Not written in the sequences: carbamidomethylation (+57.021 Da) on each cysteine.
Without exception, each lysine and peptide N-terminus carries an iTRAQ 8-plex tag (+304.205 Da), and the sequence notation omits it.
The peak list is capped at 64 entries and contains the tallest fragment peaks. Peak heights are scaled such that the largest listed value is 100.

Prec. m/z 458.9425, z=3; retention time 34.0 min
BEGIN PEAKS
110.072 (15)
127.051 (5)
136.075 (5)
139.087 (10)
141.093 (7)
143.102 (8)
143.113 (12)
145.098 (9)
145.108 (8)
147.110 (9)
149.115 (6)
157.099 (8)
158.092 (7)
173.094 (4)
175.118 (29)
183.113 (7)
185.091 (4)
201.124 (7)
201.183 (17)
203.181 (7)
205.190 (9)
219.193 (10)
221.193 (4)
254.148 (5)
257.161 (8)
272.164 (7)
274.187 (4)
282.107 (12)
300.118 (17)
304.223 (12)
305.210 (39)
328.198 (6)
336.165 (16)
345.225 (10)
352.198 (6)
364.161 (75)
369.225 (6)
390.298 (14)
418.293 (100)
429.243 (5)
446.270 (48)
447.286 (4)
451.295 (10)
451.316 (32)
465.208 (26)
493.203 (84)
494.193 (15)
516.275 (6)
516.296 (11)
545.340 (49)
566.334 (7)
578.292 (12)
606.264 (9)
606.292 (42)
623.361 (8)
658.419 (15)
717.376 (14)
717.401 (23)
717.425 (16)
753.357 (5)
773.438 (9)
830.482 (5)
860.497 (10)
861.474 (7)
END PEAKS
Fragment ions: b1 (418.293); y5 (545.340); y4 (446.270); tag ion (305.210); y1 (175.118); b4 (717.401); int. PSD (300.118); y6 (658.419); a1 (390.298); int. PSD-H2O (282.107); y8 (860.497); y3 (345.225); y7 (773.438); y2-NH3 (257.161); y1-NH3 (158.092); y3-NH3 (328.198); y4-NH3 (429.243); b5 (830.482); y2 (274.187)
Best candidate: LPSDIVTAVR
Confidence: near certain
Calculated monoisotopic mass: 1373.8185 Da
Precursor error: -9.3 ppm
Matched intensity: 41%
Bond coverage: 9 of 9
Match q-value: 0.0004
Protein: Ornithine aminotransferase (OAT, A0ABI7WPD1)
Measured neutral mass: 1373.806 Da

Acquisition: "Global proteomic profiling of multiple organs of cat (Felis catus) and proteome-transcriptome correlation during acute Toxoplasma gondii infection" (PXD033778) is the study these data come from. Taxon: Felis catus. Enzyme used for proteolysis: trypsin. The experiment used TripleTOF 5600 as its mass spectrometer.